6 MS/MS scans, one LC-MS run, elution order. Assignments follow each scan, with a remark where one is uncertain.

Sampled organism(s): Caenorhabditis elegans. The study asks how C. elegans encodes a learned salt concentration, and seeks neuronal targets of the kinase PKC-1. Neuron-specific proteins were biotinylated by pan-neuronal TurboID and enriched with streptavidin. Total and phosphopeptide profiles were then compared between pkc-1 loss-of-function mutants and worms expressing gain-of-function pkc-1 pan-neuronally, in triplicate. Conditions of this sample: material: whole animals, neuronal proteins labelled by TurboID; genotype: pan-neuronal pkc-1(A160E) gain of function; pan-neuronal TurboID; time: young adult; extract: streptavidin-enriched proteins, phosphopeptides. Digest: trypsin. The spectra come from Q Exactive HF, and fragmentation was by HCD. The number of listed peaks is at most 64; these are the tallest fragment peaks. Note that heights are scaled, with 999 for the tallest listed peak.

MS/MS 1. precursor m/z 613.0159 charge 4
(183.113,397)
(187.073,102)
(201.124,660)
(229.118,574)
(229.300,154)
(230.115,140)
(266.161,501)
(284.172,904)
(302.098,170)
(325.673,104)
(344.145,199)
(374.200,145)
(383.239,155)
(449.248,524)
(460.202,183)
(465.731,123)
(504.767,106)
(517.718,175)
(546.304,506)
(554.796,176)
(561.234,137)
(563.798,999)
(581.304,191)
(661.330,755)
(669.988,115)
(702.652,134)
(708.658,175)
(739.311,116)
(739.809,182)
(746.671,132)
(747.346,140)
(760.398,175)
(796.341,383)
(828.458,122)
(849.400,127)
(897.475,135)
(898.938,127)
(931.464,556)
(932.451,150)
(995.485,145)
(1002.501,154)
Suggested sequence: LDDAAS[+79.9663]PRDHSDSAGNVDYVHK (prob. 0.55) / LDDAASPRDHSDS[+79.9663]AGNVDYVHK (prob. 0.15) / LDDAASPRDHS[+79.9663]DSAGNVDYVHK (prob. 0.15)
Too few site-determining ions to place the modification firmly.
Source protein: Intermediate Filament Organize (ifo-1, Q20330)
Protein's organism: Caenorhabditis elegans
Assigned peaks (first sequence): y2+ +HK = 284.172, y3+ +V = 383.239, y4+ +Y = 546.304, y5+ +D = 661.330, y6+ +V = 760.398, y8+ +GN = 931.464, y9+ +A = 1002.501, b2+ +LD = 229.118, b3+ +D = 344.145, y2-H2O+ = 266.161, b16-H3PO4++ = 796.341, a2+ = 201.124, int DA = 187.073, int DDA = 302.098

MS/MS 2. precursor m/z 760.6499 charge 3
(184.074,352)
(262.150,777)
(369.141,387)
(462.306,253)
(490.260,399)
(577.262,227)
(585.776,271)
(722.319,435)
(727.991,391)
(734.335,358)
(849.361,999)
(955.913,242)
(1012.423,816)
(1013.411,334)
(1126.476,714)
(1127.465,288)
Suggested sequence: ASIDDRSS[+79.9663]NKNYDEDVESR (prob. 0.45) / ASIDDRS[+79.9663]SNKNYDEDVESR (prob. 0.40) / other (prob. 0.15)
Too few site-determining ions to place the modification firmly.
Source protein: BTB domain-containing protein (kvs-5, U4PLR3)
Protein's organism: Caenorhabditis elegans
Assigned peaks (first sequence): y2+ +SR = 262.150, y4+ +VE = 490.260, y6+ +ED = 734.335, y7+ +D = 849.361, y8+ +Y = 1012.423, y9+ +N = 1126.476, y16-H3PO4++ = 955.913, b11-H3PO4++ = 585.776, precursor-H3PO4+++ = 727.991

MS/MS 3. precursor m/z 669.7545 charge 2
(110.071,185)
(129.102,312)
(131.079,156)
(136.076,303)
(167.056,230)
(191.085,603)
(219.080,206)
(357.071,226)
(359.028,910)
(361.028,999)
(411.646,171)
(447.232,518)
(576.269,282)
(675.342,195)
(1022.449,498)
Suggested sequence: M[+15.9949]AYS[+79.9663]DVEGASGR (prob. 0.90)
Bonds covered: 4 of 11
Source protein: Golgi-specific brefeldin A-resistance guanine nucleotide exchange factor 1 homolog (gbf-1, G5EGS5)
Protein's organism: Caenorhabditis elegans
Order not fixed by the main ion series: M1-A2, Y3-D5, G8-R12
Assigned peaks: y5+ = 447.232, y6+ +E = 576.269, y7+ +V = 675.342, b2+ +M[+15.9949]A = 219.080, y10-H3PO4+ = 1022.449, a2+ = 191.085, Imm-Y = 136.076

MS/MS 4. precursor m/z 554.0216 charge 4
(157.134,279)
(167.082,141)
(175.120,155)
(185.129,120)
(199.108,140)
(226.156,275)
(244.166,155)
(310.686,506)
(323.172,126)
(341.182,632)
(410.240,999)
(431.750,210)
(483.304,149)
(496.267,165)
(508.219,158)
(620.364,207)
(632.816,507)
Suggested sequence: RLNVHLEEASDTPKDPS[+79.9663]PK (prob. 0.90)
Bonds covered: 7 of 18
Source protein: FMP27/BLTP2/Hobbit GFWDK motif-containing RBG unit domain-containing protein (bltp-2, O62191)
Protein's organism: Caenorhabditis elegans
Order not fixed by the main ion series: R1-V4, L6-E7, A9-D11, T12-D15, P16-S17, P18-K19
Assigned peaks: y2+ +PK = 244.166, y4+ +PS[+79.9663] = 508.219, b4+ = 483.304, b5+ +H = 620.364, b5++ = 310.686, b7++ +LE = 431.750, b8++ +E = 496.267, b11++ +ASD = 632.816, y2-H2O+ = 226.156, y4-H3PO4+ = 410.240, int TP = 199.108, int PKD = 341.182

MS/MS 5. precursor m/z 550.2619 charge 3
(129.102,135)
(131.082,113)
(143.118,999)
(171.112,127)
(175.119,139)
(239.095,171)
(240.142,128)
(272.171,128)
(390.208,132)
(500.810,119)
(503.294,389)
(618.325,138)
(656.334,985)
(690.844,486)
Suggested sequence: GLS[+79.9663]PERPDVDLTNR (prob. 0.90)
Bonds covered: 6 of 13
Source protein: Neurabin-1 (nab-1, H2KYW1)
Protein's organism: Caenorhabditis elegans
Order not fixed by the main ion series: G1-L2, P4-V9, T12-N13
Assigned peaks: y1+ +R = 175.119, y3+ +TN = 390.208, y4+ +L = 503.294, y5+ +D = 618.325, y11++ = 656.334, b2+ +GL = 171.112, y12-H3PO4++ = 690.844, a2+ = 143.118

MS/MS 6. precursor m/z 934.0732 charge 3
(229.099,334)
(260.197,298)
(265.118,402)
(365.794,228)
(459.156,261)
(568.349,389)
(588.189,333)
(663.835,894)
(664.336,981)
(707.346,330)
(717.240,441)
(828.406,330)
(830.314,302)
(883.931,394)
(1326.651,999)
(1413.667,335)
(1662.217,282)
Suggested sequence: EYS[+79.9663]DEELAQELSPSEEHVSTAEIK (prob. 0.40) / EY[+79.9663]SDEELAQELSPSEEHVSTAEIK (prob. 0.20) / other (prob. 0.40)
Too few site-determining ions to place the modification firmly.
Assigned peaks (first sequence): y2+ +IK = 260.197, y12+ = 1326.651, y12++ = 663.835, y13+ +S = 1413.667, y13++ = 707.346, y15++ +EL = 828.406, y16-NH3++ = 883.931, a2+ = 265.118, y12++ iso1 = 664.336